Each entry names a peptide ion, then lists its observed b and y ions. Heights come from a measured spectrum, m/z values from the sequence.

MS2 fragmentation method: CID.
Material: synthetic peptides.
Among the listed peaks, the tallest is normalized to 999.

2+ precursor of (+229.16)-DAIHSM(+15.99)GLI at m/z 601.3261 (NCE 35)
333.69:30 b4++
345.20:20 b1
377.21:80 b5++
416.23:20 b2
450.73:140 b6++
479.24:539 b7++
529.32:110 b3
536.27:999 y5
666.38:180 b4
673.33:40 y6
753.41:50 b5

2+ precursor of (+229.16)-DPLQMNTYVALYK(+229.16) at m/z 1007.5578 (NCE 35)
345.20:769 b1
376.28:420 y1
442.25:70 b2
539.34:699 y2
543.82:20 y7++
555.33:260 b3
652.42:549 y3
683.39:629 b4
723.46:999 y4
730.39:10 y10++
786.94:120 y11++
814.43:370 b5
822.53:579 y5
835.46:70 y12++
928.48:370 b6
985.59:669 y6
1029.52:220 b7
1086.64:360 y7
1192.59:420 b8
1200.68:569 y8
1291.66:539 b9
1331.72:559 y9
1362.69:440 b10
1459.78:240 y10
1475.78:380 b11
1572.87:40 y11
1638.84:160 b12
1669.92:929 y12

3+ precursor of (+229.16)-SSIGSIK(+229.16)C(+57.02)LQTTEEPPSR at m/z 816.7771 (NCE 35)
317.20:12 b1
359.20:35 y3
404.23:35 b2
456.26:811 y4
458.72:24 y8++
517.32:153 b3
566.36:153 b7++
574.34:47 b4
585.30:129 y5
646.38:141 b8++
659.31:12 y11++
661.37:35 b5
702.92:141 b9++
714.34:47 y6
766.95:306 b10++
774.46:165 b6
837.94:59 y12++
867.99:118 b12++
894.48:24 y13++
916.44:118 y8
932.52:470 b13++
938.00:35 y14++
966.51:59 y15++
997.04:999 b14++
1023.05:24 y16++
1044.50:71 y9
1045.56:118 b15++
1066.56:94 y17++
1131.71:35 b7
1137.61:188 b17++
1157.58:35 y10
1317.61:35 y11
1404.83:24 b9

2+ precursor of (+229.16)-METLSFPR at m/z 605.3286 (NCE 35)
175.12:32 y1
272.17:221 y2
360.71:21 y6++
361.21:273 b1
419.24:147 y3
490.25:820 b2
506.27:231 y4
591.30:273 b3
619.36:189 y5
704.39:368 b4
720.40:999 y6
791.42:873 b5
849.45:694 y7
938.49:831 b6
1035.54:168 b7

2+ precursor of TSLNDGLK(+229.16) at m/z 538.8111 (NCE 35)
189.09:20 b2
302.17:20 b3
331.21:10 y4++
376.28:999 y1
388.23:40 y5++
416.21:70 b4
444.77:360 y6++
488.29:50 y7++
489.36:210 y2
531.24:170 b5
546.38:470 y3
588.26:40 b6
661.41:250 y4
701.35:160 b7
775.45:280 y5
888.54:30 y6

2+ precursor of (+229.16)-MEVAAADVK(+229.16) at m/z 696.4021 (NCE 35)
331.21:195 y4++
361.21:97 b1
376.28:390 y1
475.34:999 y2
490.25:268 b2
589.32:244 b3
590.37:244 y3
660.36:292 b4
661.41:219 y4
731.40:146 b5
732.45:219 y5
802.43:171 b6
803.48:244 y6
902.55:219 y7
917.46:755 b7
1016.53:97 b8
1031.59:97 y8